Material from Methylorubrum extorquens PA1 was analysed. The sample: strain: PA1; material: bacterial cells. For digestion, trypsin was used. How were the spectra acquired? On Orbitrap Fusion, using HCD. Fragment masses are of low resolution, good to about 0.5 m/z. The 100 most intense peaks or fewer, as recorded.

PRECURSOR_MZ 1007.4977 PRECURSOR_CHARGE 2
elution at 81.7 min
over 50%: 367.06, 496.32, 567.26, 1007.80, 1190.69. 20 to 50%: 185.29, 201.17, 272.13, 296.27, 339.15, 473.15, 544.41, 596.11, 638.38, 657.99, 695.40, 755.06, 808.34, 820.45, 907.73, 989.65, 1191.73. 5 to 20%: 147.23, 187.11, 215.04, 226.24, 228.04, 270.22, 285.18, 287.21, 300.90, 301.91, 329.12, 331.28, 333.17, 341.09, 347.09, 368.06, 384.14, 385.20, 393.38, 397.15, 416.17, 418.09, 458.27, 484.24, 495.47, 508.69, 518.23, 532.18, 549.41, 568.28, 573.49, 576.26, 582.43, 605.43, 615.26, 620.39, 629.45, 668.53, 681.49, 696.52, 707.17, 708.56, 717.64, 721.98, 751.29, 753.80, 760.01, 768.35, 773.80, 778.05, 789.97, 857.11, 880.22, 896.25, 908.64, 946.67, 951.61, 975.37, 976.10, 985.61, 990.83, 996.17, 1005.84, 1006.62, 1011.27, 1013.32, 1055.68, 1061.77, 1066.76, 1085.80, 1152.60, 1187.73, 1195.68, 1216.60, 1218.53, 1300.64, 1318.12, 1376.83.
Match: [-17.0265]-QALAEAAGEPDAVTYAGLQR
Match probability: 0.99
Could also be: n/a
Modifications: cyclisation to pyroglutamate on the N-terminus; Molecular formula: C87H136N24O31; Mass error: +0.3 ppm; Matched intensity: 37%; Backbone bonds with an ion: 11 of 19; Observed mass: 2012.981 Da
Ions assigned:
1190.69	y11
496.32	b5
367.06	b4
567.26	b6
808.34	y7
1191.73	y11+i
473.15	y4
638.38	b7
296.27	b3
695.40	b8
544.41	y5
596.11	y11^2
568.28	b6+i
285.18	y2-H2O
549.41	b6-H2O
620.39	b7-H2O
1376.83	y13
760.01	y15^2
368.06	b4+i
416.17	y3
696.52	b8+i